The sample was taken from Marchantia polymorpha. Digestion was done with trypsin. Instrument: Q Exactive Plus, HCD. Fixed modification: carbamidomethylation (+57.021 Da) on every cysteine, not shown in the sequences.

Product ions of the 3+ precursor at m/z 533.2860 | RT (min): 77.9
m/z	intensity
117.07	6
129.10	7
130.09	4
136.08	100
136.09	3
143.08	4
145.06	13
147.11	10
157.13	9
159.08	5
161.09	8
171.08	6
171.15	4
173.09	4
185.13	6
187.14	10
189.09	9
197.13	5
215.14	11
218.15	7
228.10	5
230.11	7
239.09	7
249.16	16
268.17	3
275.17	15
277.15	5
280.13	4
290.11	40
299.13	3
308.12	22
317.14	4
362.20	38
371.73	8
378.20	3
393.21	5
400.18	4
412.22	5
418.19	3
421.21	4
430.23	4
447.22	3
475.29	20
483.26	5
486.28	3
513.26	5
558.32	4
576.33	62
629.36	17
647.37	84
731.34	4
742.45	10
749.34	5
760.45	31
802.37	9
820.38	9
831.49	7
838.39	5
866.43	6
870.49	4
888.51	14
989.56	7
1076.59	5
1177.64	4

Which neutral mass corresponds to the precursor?
The expression (m/z − 1.00728) × 3 evaluates to 1596.836 Da.

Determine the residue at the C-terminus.
The residue is lysine (K).

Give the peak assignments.
117.07: a2
129.10: y1-H2O
130.09: y1-NH3
136.08: Imm-Y
145.06: b2
147.11: y1
157.13: int(AL-CO)
159.08: int(TG)
161.09: int(TS-CO)
171.08: int(TS-H2O)
173.09: y4-NH3++
185.13: int(AL)
187.14: int(IT-CO)
189.09: int(TS)
197.13: int(IT-H2O)
215.14: int(IT)
218.15: y2
230.11: int(TGA)
249.16: int(YI-CO)
275.17: y3
277.15: int(YI)
280.13: a3
290.11: b3-H2O
308.12: b3
317.14: int(STGA)
362.20: y4
371.73: y8-H2O++
378.20: int(YIT)
393.21: a4
421.21: b4
475.29: y5
486.28: y11-H2O++
558.32: y6-H2O
576.33: y6
629.36: y7-H2O
647.37: y7
742.45: y8-H2O
749.34: b8-H2O
760.45: y8
820.38: b9-H2O
831.49: y9
838.39: b9
870.49: y10-H2O
888.51: y10
989.56: y11
1076.59: y12
1177.64: y13

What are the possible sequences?
GSYITSTGALATLSGAK
Reliability: 0.99
Other contenders: n/a